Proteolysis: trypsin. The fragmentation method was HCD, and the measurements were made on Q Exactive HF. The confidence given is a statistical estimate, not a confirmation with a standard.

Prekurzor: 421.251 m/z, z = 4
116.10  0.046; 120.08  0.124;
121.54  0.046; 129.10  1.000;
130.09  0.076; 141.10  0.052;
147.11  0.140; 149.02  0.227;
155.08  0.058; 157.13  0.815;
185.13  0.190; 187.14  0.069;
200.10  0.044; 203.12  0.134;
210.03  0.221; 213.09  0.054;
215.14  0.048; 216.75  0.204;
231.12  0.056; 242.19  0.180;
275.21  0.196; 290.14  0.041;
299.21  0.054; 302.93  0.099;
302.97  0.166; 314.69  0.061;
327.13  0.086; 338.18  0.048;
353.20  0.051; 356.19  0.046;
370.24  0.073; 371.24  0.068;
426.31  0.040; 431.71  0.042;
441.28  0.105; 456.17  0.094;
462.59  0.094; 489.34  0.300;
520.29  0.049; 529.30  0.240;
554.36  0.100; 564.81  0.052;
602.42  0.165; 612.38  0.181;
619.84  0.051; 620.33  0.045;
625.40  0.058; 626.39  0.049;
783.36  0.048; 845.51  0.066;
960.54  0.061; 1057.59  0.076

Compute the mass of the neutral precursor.
1680.975 Da. Working: subtract the proton mass 1.00728 from the m/z, then multiply by 4.

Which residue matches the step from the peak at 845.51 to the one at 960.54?
A residue mass of 115.03, that of aspartate (D), matches the observed gap of 115.03.

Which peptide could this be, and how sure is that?
AILKQAPDNEITIKK (high, 99%)

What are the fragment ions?
129.10: y1-H2O; 130.09: y1-NH3; 147.11: y1; 157.13: a2; 185.13: b2; 187.14: internal IT-CO; 200.10: internal QA; 213.09: internal PD; 215.14: internal IT; 242.19: internal LK; 275.21: y2; 327.13: internal PDN; 353.20: y9 3+; 370.24: internal LKQ; 426.31: b4; 441.28: internal LKQA; 456.17: internal PDNE; 489.34: y4; 520.29: y9-H2O 2+; 529.30: y9 2+; 554.36: b5; 564.81: y10 2+; 602.42: y5; 619.84: y11-H2O 2+; 620.33: y11-NH3 2+; 625.40: b6; 845.51: y7; 960.54: y8; 1057.59: y9

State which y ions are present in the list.
y1, y2, y4, y5, y7, y8, y9 and y10.